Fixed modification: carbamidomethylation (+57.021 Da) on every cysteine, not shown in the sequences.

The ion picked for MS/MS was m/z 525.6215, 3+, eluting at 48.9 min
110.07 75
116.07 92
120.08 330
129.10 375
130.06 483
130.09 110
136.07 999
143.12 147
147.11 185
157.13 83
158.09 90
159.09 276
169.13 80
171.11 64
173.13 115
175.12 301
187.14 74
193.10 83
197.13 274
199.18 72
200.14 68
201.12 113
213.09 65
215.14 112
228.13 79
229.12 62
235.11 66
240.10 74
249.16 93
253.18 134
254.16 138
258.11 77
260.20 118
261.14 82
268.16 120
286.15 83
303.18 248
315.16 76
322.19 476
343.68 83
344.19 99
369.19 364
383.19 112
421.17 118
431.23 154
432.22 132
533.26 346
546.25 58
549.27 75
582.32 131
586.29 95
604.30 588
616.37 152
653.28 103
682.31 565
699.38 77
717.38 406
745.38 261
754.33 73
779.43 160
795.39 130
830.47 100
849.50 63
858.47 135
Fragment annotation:
- y1, 175.12
- y2, 303.18
- y3, 432.22
- y4, 533.26
- y5, 604.30
- y6, 717.38
- y7, 830.47
- b2, 200.14
- b3, 315.16
- b6, 582.32
- b7, 745.38
- b8, 858.47
- y1-NH3, 158.09
- y2-NH3, 286.15
- y5-H2O, 586.29
- y6-H2O, 699.38
- internal PVA, 268.16
- internal DPVA, 383.19
- internal PVAY, 431.23
- imm(Y), 136.07
Match: AKDPVAYLLATEQR
How sure: firm
Molecular formula: C70H115N19O22
Backbone bonds with an ion: 10 of 13
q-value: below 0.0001
Protein match: Uncharacterized protein (PTTT1_LOCUS11834, A0A8J9S571)
Location: 4-17
Species: Phaeodactylum tricornutum
Measured neutral mass: 1573.843 Da
Residues the ladder does not order: A1-K2, P4-A6

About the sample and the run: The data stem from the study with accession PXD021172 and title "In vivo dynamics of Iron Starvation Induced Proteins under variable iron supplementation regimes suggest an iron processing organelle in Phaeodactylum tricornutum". The sample was taken from Phaeodactylum tricornutum. Sample details: material: cells. The peptides result from digestion with trypsin. Measurements were performed with Q Exactive Plus as the instrument.